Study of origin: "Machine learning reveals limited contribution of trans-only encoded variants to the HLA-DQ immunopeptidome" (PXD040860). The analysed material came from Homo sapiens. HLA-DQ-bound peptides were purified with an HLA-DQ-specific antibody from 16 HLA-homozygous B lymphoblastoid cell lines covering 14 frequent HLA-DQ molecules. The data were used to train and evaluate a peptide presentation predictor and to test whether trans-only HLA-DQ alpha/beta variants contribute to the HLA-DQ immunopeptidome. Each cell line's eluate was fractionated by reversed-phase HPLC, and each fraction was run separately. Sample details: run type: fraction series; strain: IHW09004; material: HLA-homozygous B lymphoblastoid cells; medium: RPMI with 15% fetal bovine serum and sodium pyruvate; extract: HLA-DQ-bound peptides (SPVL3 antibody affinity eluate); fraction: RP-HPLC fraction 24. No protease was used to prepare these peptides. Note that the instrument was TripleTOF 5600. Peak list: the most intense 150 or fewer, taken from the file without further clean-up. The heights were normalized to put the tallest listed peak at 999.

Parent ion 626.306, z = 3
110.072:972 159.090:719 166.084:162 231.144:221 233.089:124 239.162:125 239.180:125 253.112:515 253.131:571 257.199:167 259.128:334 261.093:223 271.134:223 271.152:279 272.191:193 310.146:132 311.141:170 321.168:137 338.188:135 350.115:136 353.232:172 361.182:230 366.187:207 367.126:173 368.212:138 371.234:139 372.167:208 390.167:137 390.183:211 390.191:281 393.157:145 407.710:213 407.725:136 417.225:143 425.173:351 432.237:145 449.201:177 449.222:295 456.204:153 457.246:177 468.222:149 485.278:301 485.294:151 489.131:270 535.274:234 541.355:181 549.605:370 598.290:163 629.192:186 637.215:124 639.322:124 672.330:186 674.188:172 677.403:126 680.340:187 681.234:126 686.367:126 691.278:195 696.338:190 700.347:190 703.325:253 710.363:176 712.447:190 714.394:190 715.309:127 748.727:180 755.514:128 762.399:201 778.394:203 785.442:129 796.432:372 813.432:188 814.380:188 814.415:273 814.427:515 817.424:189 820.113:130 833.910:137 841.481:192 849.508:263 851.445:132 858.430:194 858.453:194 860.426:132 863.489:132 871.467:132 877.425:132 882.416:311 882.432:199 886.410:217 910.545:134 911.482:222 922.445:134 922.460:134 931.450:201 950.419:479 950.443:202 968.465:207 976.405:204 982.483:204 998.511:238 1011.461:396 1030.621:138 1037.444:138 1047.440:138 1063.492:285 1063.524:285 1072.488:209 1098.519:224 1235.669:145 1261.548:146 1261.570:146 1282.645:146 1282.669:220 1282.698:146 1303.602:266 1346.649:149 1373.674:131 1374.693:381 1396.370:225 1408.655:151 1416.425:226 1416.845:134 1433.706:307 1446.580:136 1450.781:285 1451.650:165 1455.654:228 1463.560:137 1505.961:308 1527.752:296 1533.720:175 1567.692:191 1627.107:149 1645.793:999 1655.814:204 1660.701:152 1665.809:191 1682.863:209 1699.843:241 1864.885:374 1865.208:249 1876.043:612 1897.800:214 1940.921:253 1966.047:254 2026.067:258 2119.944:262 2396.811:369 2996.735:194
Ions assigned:
166.084 → y1
253.112 → y2
390.183 → y3
814.415 → y7
407.710 → y7^2
833.910 → y13^2
882.416 → y14^2
877.425 → b7
1063.492 → b8
1374.693 → b11
372.167 → y3-H2O
796.432 → y7-H2O
982.483 → y8-H2O
1373.674 → y11-NH3
1699.843 → y14-CH4SO
696.338 → b6-H2O
813.432 → b7-CH4SO
860.426 → b7-NH3
1346.649 → a11
110.072 → Imm-H
159.090 → Imm-W
Match: LPEM(ox)RAYWPDVIHSF
Match confidence: fairly high
Monoisotopic mass: 1875.8978 Da | Share of listed intensity explained: 18% | Cleavages seen: 8 of 14 | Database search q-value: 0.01 | Protein match: Ribonuclease T2 (RNASET2, O00584) | Protein positions: 90-104 | Taxon: Homo sapiens | Observed mass: 1875.896 Da